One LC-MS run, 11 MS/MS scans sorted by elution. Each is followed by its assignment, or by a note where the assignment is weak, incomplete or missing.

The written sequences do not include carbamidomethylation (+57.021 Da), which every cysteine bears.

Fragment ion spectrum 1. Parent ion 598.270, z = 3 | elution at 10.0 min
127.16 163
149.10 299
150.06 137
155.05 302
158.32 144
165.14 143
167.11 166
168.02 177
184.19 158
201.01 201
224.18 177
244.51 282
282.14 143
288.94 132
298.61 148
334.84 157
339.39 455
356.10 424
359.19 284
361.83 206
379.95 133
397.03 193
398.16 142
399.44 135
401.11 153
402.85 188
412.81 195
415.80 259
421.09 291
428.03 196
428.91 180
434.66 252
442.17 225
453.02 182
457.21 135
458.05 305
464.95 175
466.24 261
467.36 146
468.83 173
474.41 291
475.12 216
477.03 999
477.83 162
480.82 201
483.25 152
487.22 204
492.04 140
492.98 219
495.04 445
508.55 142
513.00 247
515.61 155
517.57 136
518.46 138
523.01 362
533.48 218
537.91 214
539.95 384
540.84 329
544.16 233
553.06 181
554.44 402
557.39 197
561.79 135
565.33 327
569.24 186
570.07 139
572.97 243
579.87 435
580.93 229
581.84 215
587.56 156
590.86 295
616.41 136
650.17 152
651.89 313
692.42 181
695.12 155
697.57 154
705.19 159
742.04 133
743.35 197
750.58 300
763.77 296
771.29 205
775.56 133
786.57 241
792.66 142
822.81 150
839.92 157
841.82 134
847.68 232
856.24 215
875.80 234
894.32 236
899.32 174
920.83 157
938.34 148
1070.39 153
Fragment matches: none
Likeliest peptide: no reliable match

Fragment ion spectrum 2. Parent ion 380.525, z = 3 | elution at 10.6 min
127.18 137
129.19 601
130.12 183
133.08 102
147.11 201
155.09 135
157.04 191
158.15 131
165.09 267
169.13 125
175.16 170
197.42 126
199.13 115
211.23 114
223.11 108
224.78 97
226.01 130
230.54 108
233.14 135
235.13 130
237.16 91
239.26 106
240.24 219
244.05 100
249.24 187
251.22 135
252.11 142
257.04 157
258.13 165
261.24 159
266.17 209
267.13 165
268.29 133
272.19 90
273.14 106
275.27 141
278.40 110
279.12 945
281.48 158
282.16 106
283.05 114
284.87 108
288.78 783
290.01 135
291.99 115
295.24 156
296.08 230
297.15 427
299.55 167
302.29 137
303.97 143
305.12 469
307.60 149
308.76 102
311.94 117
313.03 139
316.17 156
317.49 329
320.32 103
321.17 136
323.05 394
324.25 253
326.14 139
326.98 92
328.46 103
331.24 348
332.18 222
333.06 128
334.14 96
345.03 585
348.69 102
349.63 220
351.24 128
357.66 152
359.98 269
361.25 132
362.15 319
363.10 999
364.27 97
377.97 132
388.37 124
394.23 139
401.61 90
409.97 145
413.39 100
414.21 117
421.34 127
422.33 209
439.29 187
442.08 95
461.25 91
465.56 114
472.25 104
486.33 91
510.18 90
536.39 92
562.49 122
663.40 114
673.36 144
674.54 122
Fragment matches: none
Likeliest peptide: unidentified

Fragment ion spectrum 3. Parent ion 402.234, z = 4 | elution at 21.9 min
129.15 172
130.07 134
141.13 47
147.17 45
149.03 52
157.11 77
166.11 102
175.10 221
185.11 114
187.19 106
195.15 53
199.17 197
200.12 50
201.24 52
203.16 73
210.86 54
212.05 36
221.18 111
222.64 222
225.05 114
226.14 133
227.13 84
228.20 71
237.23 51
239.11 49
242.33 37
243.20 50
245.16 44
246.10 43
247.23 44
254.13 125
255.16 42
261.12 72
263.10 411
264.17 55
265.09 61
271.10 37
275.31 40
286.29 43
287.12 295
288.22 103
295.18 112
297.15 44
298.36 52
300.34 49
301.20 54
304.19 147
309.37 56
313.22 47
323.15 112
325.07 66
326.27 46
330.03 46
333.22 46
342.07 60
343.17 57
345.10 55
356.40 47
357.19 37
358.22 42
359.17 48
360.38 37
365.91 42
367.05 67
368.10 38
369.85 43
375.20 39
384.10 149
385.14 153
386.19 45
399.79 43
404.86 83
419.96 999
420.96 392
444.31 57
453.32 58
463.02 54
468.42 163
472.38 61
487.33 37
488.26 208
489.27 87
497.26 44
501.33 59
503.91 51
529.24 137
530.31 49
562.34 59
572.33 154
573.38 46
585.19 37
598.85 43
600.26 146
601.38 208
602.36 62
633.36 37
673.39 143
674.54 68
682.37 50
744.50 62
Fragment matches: none
Likeliest peptide: unassigned

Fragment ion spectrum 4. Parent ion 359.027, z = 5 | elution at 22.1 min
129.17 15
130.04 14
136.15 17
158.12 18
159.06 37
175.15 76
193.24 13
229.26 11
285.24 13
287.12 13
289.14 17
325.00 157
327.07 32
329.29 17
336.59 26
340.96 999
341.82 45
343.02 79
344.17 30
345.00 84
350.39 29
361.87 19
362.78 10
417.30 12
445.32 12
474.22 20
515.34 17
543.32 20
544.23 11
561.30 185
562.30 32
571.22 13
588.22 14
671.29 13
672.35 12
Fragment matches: none
Likeliest peptide: unidentified

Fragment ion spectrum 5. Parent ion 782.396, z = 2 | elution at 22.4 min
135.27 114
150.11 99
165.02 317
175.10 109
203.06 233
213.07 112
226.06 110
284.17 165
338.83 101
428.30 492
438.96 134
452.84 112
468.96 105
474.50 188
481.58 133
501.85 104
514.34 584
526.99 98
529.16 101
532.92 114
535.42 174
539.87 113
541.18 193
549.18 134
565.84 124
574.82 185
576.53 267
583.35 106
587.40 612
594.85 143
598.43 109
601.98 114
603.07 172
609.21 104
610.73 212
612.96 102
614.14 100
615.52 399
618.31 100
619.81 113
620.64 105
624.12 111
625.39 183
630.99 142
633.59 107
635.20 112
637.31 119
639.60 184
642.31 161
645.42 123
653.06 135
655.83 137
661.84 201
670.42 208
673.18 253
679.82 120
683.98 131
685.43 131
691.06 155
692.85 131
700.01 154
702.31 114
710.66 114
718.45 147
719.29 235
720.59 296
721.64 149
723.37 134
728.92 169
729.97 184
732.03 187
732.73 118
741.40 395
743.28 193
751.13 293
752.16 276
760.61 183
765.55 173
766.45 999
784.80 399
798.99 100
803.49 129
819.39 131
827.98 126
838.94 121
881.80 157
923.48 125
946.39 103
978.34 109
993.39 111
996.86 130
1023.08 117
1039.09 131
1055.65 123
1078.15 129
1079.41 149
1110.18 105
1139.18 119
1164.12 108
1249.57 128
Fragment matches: none
Likeliest peptide: unidentified

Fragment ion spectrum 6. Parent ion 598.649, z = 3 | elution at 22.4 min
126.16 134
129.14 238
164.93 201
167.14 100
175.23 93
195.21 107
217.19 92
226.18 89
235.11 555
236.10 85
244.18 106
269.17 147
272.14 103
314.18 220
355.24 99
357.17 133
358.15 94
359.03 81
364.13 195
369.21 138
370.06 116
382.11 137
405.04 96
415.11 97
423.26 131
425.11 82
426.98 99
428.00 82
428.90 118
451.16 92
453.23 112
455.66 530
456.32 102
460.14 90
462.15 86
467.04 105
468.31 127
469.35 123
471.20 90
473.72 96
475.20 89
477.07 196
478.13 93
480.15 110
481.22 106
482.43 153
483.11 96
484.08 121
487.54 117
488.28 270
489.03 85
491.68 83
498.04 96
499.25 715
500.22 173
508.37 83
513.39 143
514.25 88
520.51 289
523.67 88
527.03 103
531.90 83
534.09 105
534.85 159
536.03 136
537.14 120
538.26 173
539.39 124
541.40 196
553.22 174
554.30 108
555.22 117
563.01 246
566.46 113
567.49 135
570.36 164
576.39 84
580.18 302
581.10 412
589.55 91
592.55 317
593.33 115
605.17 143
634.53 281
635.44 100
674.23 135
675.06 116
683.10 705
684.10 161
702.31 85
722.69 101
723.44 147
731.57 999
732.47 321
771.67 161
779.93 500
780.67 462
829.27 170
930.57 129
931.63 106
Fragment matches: none
Likeliest peptide: no reliable match

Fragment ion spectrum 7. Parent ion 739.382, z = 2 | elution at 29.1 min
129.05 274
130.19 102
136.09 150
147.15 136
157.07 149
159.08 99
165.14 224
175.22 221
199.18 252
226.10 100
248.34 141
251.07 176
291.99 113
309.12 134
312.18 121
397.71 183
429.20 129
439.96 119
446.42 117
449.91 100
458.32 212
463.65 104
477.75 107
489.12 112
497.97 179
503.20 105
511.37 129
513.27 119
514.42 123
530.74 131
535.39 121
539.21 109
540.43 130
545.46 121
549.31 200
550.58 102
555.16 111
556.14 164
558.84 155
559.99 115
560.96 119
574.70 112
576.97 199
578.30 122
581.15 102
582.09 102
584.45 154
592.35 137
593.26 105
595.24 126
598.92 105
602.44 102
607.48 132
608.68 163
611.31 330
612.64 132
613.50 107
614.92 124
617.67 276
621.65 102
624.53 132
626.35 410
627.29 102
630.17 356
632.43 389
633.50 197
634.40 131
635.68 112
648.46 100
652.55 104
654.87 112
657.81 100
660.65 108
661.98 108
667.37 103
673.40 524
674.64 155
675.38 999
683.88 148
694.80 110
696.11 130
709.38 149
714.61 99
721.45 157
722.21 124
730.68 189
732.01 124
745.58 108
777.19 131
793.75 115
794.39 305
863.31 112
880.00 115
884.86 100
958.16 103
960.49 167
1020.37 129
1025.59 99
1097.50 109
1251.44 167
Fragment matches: y1+ +K at 147.15; y2+ +T at 248.34; y4+ +PL at 458.32; y8+ at 960.49; y9+ +H at 1097.50; y11+ +PG at 1251.44; y11++ at 626.35; b6+ at 632.43; b9+ +NCN at 1020.37; y1-H2O+ at 129.05; a2+ at 199.18; precursor-H2O++ at 730.68; b6+ iso1 at 633.50
Likeliest peptide: LLPGHNNCNPLTK
Assignment confidence: 90%
Calculated mass: 1476.7507 Da
Explained intensity: 18%
From protein: DDB1- and CUL4-associated factor 4 (DCAF4, Q8WV16)

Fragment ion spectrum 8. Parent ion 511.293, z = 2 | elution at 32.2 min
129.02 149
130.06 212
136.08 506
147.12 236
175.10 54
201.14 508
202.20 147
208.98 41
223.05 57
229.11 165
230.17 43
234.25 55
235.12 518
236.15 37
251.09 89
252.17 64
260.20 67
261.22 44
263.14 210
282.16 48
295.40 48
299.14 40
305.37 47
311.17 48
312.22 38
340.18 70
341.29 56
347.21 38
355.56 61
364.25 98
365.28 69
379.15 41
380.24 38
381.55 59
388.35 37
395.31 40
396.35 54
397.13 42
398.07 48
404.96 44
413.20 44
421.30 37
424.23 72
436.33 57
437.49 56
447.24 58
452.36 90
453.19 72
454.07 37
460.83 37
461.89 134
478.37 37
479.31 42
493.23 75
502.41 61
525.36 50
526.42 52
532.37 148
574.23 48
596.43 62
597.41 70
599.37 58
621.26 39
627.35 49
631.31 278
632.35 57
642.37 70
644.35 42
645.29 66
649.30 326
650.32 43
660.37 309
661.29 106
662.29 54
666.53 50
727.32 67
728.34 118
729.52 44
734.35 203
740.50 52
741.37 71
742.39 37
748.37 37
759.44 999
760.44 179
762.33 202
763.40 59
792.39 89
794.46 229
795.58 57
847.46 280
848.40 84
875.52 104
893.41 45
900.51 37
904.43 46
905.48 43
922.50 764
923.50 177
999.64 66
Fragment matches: none
Likeliest peptide: no peptide assigned

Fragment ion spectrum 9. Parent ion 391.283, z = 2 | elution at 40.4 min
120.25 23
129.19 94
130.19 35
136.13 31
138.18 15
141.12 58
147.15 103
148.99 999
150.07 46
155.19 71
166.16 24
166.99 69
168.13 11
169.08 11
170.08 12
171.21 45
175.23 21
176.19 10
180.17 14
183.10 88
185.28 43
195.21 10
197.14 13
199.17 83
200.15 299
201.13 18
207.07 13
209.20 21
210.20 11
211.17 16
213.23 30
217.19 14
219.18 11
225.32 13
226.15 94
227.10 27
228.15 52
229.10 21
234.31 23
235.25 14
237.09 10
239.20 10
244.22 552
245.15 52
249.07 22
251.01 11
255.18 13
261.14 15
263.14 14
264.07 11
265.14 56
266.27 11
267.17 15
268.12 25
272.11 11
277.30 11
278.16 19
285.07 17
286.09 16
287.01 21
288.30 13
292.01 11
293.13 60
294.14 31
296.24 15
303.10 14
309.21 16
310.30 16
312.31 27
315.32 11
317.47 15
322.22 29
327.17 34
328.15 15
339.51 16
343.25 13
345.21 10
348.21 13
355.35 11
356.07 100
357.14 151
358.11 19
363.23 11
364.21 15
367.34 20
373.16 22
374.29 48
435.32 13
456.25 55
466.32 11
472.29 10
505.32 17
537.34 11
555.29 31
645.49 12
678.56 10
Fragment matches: none
Likeliest peptide: no peptide assigned

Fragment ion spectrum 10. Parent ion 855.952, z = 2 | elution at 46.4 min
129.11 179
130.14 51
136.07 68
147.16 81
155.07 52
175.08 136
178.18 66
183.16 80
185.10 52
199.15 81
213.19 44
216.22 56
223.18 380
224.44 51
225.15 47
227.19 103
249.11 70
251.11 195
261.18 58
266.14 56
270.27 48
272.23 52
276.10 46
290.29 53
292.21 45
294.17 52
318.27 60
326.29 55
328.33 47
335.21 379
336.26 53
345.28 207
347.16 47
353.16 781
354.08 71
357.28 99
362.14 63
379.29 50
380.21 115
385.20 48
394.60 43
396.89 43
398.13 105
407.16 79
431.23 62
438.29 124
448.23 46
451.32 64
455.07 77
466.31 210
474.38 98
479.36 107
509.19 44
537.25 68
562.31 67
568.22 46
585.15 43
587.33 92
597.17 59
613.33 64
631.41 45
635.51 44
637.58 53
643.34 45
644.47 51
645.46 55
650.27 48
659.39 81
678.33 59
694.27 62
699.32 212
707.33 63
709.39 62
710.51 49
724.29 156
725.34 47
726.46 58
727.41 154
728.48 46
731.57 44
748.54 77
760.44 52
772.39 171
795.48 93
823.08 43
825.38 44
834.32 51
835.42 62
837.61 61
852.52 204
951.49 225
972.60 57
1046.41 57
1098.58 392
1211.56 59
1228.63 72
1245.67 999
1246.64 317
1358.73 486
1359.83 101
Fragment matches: none
Likeliest peptide: none found

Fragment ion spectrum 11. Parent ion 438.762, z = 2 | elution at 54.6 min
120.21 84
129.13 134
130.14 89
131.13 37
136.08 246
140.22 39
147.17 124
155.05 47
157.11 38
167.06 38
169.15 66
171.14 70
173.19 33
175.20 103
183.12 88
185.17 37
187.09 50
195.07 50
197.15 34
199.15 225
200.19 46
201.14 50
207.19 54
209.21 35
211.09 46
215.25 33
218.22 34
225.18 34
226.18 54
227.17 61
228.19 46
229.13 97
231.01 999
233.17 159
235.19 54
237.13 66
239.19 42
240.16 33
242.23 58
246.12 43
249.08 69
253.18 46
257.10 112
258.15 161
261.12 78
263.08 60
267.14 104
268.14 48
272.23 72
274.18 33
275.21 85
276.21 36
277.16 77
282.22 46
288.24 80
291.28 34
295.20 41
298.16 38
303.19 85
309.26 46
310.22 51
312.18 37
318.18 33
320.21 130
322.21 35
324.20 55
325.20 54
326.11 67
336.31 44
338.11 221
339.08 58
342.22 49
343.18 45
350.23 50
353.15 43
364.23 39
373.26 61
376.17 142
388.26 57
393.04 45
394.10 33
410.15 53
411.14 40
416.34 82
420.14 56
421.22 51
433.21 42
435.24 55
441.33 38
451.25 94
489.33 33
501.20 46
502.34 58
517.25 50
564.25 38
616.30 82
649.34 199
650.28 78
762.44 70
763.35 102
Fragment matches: y1+ +K at 147.17; y2+ +Q at 275.21; y3+ +L at 388.26; y6+ +LDF at 763.35; b2+ +LL at 227.17; b3+ +D at 342.22; b4+ +F at 489.33; y1-H2O+ at 129.13; y2-H2O+ at 257.10; y2-NH3+ at 258.15; b2-H2O+ at 209.21; b3-H2O+ at 324.20; a2+ at 199.15; Imm-F at 120.21
Likeliest peptide: LLDFLQK
Assignment confidence: 50%
Competing matches: LFDLIQK (prob. 40%)
Another sequence also explains some of the peaks.

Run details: The sample derives from Homo sapiens. Proteomic profiling of nine commonly used hepatocellular carcinoma cell lines, with each cell line's digest fractionated by high-pH reversed-phase chromatography into six fractions and analysed by data-dependent LC-MS/MS. The aim is a proteome overview of the cell lines and a spectral library for DIA quantification. The runs here are the six fractions of one replicate of the HCCLM3 cell line. Experimental condition: run type: fraction series; strain: HCCLM3; material: cultured cells; health: hepatocellular carcinoma; medium: DMEM with 10% fetal bovine serum; extract: whole-cell lysate tryptic peptides, high-pH reversed-phase fractionated; fraction: 6. Proteins were subjected to digestion with trypsin. MS instrument: Q Exactive HF | fragmentation: HCD. Fragments were measured at unit resolution, so match them within 0.5 m/z.